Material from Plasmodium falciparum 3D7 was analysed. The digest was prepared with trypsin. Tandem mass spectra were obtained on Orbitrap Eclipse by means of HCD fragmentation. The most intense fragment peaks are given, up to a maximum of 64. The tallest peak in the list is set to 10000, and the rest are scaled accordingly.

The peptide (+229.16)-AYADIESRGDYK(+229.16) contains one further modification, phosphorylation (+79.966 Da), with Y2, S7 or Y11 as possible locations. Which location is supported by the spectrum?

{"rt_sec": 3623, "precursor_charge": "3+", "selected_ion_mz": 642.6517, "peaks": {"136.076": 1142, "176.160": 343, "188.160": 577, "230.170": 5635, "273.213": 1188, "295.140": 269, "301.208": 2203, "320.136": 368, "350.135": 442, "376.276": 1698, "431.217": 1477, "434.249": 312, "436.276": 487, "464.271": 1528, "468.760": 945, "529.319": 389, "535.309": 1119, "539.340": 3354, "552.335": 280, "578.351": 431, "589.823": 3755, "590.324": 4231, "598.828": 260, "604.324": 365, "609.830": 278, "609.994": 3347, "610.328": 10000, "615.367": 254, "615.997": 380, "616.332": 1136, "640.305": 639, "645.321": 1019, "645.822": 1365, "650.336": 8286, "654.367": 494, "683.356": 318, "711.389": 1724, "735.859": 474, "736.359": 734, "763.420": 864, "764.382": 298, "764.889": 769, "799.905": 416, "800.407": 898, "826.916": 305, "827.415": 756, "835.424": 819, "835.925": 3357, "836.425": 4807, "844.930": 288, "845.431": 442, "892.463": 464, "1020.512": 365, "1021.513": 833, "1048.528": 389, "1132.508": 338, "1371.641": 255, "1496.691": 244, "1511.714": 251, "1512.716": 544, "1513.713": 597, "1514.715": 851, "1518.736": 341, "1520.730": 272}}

Site = S7; peptide = (+229.16)-AYADIES(+79.97)RGDYK(+229.16). A modification at S7 accounts for y2 at 539.340, y3 at 654.367 and y4 at 711.389, whereas one at Y11 does not. S7 accounts for b2 at 464.271, b3 at 535.309 and b4 at 650.336, which Y2 cannot do.

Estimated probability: 0.99
Explained peaks: y1 (376.28); y2 (539.34); y3 (654.37); y4 (711.39); y5^2 (434.25); b1 (301.21); b2 (464.27); b3 (535.31); b4 (650.34); b5 (763.42); b6 (892.46); y6-98^2 (468.76); y8-98^2 (589.82); y11-98^2 (764.38); b10-98^2 (645.32); a1 (273.21); a2 (436.28); precursor-98^3 (609.99); int(YAD) (350.14); immonium Y (136.08); whole tag (230.17); y8-98^2 iso1 (590.32); b10-98^2 iso1 (645.82)